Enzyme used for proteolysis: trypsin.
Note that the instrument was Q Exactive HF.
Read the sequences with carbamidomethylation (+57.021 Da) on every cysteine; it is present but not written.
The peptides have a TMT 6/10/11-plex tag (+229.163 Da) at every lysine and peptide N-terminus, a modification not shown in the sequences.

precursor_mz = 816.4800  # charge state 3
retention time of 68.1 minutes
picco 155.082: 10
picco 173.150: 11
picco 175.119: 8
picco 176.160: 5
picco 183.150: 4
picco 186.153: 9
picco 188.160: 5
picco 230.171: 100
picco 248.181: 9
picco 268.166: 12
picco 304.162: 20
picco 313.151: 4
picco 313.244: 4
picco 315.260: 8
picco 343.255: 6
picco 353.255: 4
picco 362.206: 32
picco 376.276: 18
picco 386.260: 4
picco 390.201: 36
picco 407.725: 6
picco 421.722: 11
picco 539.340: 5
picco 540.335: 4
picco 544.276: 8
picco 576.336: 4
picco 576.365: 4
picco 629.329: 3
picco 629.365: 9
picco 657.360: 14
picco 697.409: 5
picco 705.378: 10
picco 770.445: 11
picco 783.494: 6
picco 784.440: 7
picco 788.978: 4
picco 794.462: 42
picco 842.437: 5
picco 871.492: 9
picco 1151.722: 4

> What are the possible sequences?
#1 CPGLLTPSQIKPGTYK - 99%

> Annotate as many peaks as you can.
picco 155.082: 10 internal-PG
picco 173.150: 11 unknown
picco 175.119: 8 unknown
picco 176.160: 5 unknown
picco 183.150: 4 unknown
picco 186.153: 9 unknown
picco 188.160: 5 unknown
picco 230.171: 100 whole tag
picco 248.181: 9 unknown
picco 268.166: 12 internal-PGL
picco 304.162: 20 unknown
picco 313.151: 4 internal-PSQ
picco 313.244: 4 unknown
picco 315.260: 8 unknown
picco 343.255: 6 unknown
picco 353.255: 4 unknown
picco 362.206: 32 a1
picco 376.276: 18 y1
picco 386.260: 4 unknown
picco 390.201: 36 b1
picco 407.725: 6 unknown
picco 421.722: 11 unknown
picco 539.340: 5 y2
picco 540.335: 4 unknown
picco 544.276: 8 b3
picco 576.336: 4 unknown
picco 576.365: 4 y6++
picco 629.329: 3 unknown
picco 629.365: 9 a4
picco 657.360: 14 b4
picco 697.409: 5 y4
picco 705.378: 10 unknown
picco 770.445: 11 b5
picco 783.494: 6 internal-PSQIK
picco 784.440: 7 unknown
picco 788.978: 4 y10++
picco 794.462: 42 y5
picco 842.437: 5 unknown
picco 871.492: 9 b6
picco 1151.722: 4 y6